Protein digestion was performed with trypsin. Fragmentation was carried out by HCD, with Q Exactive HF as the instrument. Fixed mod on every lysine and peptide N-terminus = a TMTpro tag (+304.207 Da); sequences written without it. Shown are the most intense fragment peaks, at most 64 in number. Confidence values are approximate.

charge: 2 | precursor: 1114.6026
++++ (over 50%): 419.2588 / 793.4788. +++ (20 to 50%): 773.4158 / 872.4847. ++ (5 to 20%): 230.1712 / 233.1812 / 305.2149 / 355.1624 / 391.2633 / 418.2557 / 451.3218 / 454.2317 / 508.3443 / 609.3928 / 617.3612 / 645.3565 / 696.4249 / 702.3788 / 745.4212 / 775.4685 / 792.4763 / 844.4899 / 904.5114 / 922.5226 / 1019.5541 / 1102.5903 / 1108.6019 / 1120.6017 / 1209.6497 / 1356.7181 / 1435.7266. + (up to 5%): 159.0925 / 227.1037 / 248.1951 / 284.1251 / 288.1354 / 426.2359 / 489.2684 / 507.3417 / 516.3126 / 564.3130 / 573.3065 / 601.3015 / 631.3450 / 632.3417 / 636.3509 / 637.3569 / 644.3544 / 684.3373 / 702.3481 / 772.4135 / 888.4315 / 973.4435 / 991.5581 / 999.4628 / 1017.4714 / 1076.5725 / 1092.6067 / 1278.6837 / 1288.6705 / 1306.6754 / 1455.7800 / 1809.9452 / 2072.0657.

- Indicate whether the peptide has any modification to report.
  No, nothing to report.

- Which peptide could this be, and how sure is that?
  NPEGAVFTWEPSTGK, 0.99

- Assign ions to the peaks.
  451.3218: y1, 508.3443: y2, 609.3928: y3, 696.4249: y4, 793.4788: y5, 922.5226: y6, 1108.6019: y7, 1209.6497: y8, 1356.7181: y9, 1455.7800: y10, 1809.9452: y14, 419.2588: b1, 516.3126: b2, 645.3565: b3, 702.3788: b4, 773.4158: b5, 872.4847: b6, 1019.5541: b7, 1120.6017: b8, 1306.6754: b9, 1435.7266: b10, 775.4685: y5-H2O, 904.5114: y6-H2O, 1102.5903: b8-H2O, 1288.6705: b9-H2O, 391.2633: a1, 617.3612: a3, 745.4212: a5, 844.4899: a6, 991.5581: a7, 1092.6067: a8, 1278.6837: a9, 227.1037: int(PE), 284.1251: int(PEG), 288.1354: int(TW), 355.1624: int(PEGA), 454.2317: int(PEGAV), 601.3015: int(PEGAVF), 159.0925: imm(W), 305.2149: whole tag

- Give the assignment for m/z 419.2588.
  That's b1 at m/z 419.2588, in other words the first residue (N), charge 1+.

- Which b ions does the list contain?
  b1, b2, b3, b4, b5, b6, b7, b8, b9 and b10.